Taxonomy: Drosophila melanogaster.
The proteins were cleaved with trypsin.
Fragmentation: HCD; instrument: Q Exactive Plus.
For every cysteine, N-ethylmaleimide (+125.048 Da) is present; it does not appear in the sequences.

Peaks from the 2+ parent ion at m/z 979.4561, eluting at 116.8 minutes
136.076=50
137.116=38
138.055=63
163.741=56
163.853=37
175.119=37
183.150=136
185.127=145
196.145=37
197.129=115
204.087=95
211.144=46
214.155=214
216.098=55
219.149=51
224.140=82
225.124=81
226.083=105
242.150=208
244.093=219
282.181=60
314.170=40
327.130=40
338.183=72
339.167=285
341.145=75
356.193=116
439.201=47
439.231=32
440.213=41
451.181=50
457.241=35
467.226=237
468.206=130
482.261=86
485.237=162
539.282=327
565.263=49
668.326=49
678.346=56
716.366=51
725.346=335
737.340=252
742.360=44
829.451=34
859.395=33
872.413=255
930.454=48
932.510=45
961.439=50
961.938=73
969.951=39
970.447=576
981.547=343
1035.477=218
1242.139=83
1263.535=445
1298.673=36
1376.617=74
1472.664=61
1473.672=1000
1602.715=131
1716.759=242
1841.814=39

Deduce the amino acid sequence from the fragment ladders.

The precursor at m/z 979.4561 with charge 2+ has a neutral mass of 1956.898 Da.

In the y series, reading runs from the C-terminus and begins at water plus a proton (19.018):
y1 185.127: +166.109 = R(+10.01)
y2 314.170: +129.043 = E
y4 482.261: +168.091 = maybe A + P; order not shown
y5 539.282: +57.021 = G
y6 668.326: +129.044 = E
y7 725.346: +57.020 = G
y8 872.413: +147.067 = F
y9 1035.477: +163.064 = Y
y10 1263.535: +228.058 = C(+125.05)
y11 1376.617: +113.082 = L/I
y12 1473.672: +97.055 = P
y13 1602.715: +129.043 = E
y14 1716.759: +114.044 = N
From the final y ion to the whole peptide (MH+): 241.15 = maybe L/I + Q; order not shown

b fragments, read from the N-terminus, starting with one proton (1.007):
b2 242.150: +241.143 = maybe L/I + Q; order not shown
b3 356.193: +114.043 = N
b4 485.237: +129.044 = E

Putting the steps together: [241.143]NEPLCYFGEG[168.091]ER(+10). This is not a full sequence. Leu and Ile weigh the same, so both are written L.

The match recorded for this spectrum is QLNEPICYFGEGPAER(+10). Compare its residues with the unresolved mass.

QL accounts for the 241.143 gap (calc. 241.143).
PA accounts for the 168.091 gap (calc. 168.090).
Its calculated mass is 1956.892 Da, and the precursor gives 1956.898.

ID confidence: 0.99
Labelled peaks:
* 136.076 = imm Y
* 183.150 = int. PI-CO
* 185.127 = y1+
* 211.144 = int. PI
* 214.155 = a2+
* 216.098 = int. NE-CO
* 224.140 = b2-H2O+
* 225.124 = b2-NH3+
* 226.083 = int. NE-H2O
* 242.150 = b2+
* 244.093 = int. NE
* 314.170 = y2+
* 338.183 = b3-H2O+
* 339.167 = b3-NH3+
* 341.145 = int. NEP
* 356.193 = b3+
* 439.201 = int. PIC
* 457.241 = a4+
* 467.226 = b4-H2O+
* 468.206 = b4-NH3+
* 482.261 = y4+
* 485.237 = b4+
* 539.282 = y5+
* 565.263 = b5-NH3+
* 668.326 = y6+
* 678.346 = b6-NH3+
* 725.346 = y7+
* 737.340 = y12++
* 872.413 = y8+
* 970.447 = parent-H2O++
* 1035.477 = y9+
* 1263.535 = y10+
* 1376.617 = y11+
* 1473.672 = y12+
* 1602.715 = y13+
* 1716.759 = y14+